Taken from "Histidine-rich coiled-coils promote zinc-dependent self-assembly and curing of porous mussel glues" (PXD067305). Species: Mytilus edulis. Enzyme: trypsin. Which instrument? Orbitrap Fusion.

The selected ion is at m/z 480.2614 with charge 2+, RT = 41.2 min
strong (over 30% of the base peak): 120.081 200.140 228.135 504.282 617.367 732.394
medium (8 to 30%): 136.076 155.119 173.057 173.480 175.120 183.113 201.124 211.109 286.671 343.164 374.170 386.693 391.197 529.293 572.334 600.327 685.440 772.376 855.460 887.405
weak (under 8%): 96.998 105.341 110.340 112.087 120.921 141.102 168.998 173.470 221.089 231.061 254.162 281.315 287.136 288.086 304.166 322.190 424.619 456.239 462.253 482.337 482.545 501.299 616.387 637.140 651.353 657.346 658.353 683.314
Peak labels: 175.120 y_1 +R; 304.166 y_2 +E; 504.282 y_4 +TV; 617.367 y_5 +L; 732.394 y_6 +D; 228.135 b_2 +NI; 343.164 b_3 +D; 287.136 y_2-17; 211.109 b_2-17; 200.140 a_2; 183.113 int TV-18; 201.124 int TV; 112.087 imm(R-17)
Best hit: NIDLTVER
How sure: 0.98
Chemical formula: C40H70N12O15; Theoretical neutral mass: 958.5084 Da; Error: -0.1 ppm; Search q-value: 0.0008; Stretches of unproven order: N1-I2, T5-V6